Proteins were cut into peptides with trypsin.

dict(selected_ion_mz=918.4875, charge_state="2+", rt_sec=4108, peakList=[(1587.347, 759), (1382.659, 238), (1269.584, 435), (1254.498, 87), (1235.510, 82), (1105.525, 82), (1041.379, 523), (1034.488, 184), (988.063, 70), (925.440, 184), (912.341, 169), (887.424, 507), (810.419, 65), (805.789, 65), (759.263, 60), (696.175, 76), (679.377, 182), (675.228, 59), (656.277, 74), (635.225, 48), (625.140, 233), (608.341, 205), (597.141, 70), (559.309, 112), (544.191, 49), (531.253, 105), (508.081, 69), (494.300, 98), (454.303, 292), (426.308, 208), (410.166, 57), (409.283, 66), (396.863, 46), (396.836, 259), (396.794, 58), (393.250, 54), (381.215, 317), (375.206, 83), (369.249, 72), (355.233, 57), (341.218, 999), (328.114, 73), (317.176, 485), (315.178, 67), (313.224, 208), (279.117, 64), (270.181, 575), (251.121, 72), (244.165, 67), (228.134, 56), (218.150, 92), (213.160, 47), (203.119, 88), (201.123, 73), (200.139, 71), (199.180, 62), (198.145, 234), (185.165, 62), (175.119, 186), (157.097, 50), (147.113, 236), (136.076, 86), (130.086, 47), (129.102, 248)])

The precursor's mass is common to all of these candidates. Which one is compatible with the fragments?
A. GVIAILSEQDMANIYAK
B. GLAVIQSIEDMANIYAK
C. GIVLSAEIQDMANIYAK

Answer: A

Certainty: 0.90
Peak labels:
* 147.11 = y1
* 218.15 = y2
* 381.22 = y3
* 494.30 = y4
* 608.34 = y5
* 679.38 = y6
* 810.42 = y7
* 925.44 = y8
* 1269.58 = y11
* 1382.66 = y12
* 157.10 = b2
* 270.18 = b3
* 341.22 = b4
* 454.30 = b5
* 130.09 = y1-NH3
* 200.14 = y2-H2O
* 201.12 = y2-NH3
* 129.10 = a2
* 313.22 = a4
* 426.31 = a5
* 185.17 = VI-CO internal
* 213.16 = VI internal
* 228.13 = NI internal
* 136.08 = Y immonium